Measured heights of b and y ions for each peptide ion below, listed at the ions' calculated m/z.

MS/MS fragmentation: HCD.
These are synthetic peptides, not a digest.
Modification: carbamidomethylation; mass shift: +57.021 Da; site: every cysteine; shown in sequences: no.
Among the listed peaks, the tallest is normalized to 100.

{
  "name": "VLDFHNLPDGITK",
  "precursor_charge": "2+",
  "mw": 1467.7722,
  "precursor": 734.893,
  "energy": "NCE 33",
  "peaks": {"147.113": [40, "y1+"],"213.160": [28, "b2+"],"248.160": [100, "y2+"],"328.187": [55, "b3+"],"361.245": [4, "y3+"],"418.266": [55, "y4+"],"420.224": [6, "b7++"],"475.255": [3, "b4+"],"497.769": [46, "y9++"],"533.293": [6, "y5+"],"554.775": [5, "b10++"],"571.304": [31, "y10++"],"611.317": [4, "b11++"],"612.314": [32, "b5+"],"628.817": [32, "y11++"],"630.346": [99, "y6+"],"661.841": [2, "b12++"],"685.359": [21, "y12++"],"726.357": [51, "b6+"],"743.430": [34, "y7+"],"839.441": [54, "b7+"],"857.473": [56, "y8+"],"994.532": [31, "y9+"],"1051.521": [7, "b9+"],"1108.542": [20, "b10+"],"1141.600": [8, "y10+"],"1221.626": [11, "b11+"],"1256.627": [15, "y11+"],"1322.674": [2, "b12+"],"1369.711": [1, "y12+"]}
}

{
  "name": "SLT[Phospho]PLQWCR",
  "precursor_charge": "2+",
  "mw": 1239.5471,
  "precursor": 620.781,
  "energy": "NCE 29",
  "peaks": {"175.119": [6, "y1+"],"201.123": [21, "b2+"],"335.150": [6, "y2+"],"382.137": [21, "b3+"],"430.216": [19, "y6++"],"521.229": [22, "y3+"],"649.287": [48, "y4+"],"762.372": [11, "y5+"],"859.424": [100, "y6+"],"1040.438": [5, "y7+"]}
}

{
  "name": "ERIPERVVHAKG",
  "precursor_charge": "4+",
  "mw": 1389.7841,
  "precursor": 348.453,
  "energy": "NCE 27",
  "peaks": {"204.134": [18, "y2+"],"206.619": [9, "y4++"],"256.161": [3, "y7+++"],"275.171": [21, "y3+"],"286.151": [100, "b2+"],"331.526": [26, "y9+++"],"369.221": [1, "y10+++"],"372.881": [3, "b9+++"],"383.738": [4, "y7++"],"391.219": [28, "b6++"],"399.235": [25, "b3+"],"412.230": [12, "y4+"],"439.258": [4, "b11+++"],"440.754": [18, "b7++"],"448.259": [11, "y8++"],"490.288": [32, "b8++"],"496.785": [61, "y9++"],"558.817": [4, "b9++"],"594.336": [2, "b10++"],"625.330": [1, "b5+"]}
}

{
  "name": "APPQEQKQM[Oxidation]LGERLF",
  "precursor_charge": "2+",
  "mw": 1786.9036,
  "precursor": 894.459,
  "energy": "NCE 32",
  "peaks": {"169.097": [37, "b2+"],"266.150": [4, "b3+"],"394.208": [7, "b4+"],"435.271": [8, "y3+"],"523.251": [9, "b5+"],"564.314": [3, "y4+"],"621.336": [16, "y5+"],"651.310": [5, "b6+"],"697.858": [1, "y11++"],"734.420": [10, "y6+"],"755.378": [3, "b13++"],"761.888": [3, "y12++"],"779.405": [3, "b7+"],"810.414": [39, "y13++"],"811.920": [4, "b14++"],"858.941": [100, "y14++"],"881.455": [7, "y7+"],"907.463": [3, "b8+"],"1009.514": [12, "y8+"],"1054.499": [1, "b9+"],"1137.609": [9, "y9+"],"1167.583": [2, "b10+"],"1265.667": [10, "y10+"],"1394.710": [7, "y11+"],"1522.768": [4, "y12+"],"1619.821": [28, "y13+"]}
}

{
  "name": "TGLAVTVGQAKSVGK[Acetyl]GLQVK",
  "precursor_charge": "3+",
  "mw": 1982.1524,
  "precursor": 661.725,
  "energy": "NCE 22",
  "peaks": {"147.113": [1, "y1+"],"159.076": [4, "b2+"],"272.160": [17, "b3+"],"343.198": [17, "b4+"],"386.240": [1, "y7++"],"442.266": [15, "b5+"],"543.314": [4, "b6+"],"544.345": [3, "y5+"],"578.856": [2, "y11++"],"642.382": [3, "b7+"],"642.885": [4, "y12++"],"671.396": [34, "y13++"],"720.930": [22, "y14++"],"771.454": [100, "y15++"],"820.988": [61, "y16++"],"856.507": [68, "y17++"],"913.049": [7, "y18++"],"941.560": [5, "y19++"],"957.573": [2, "y9+"]}
}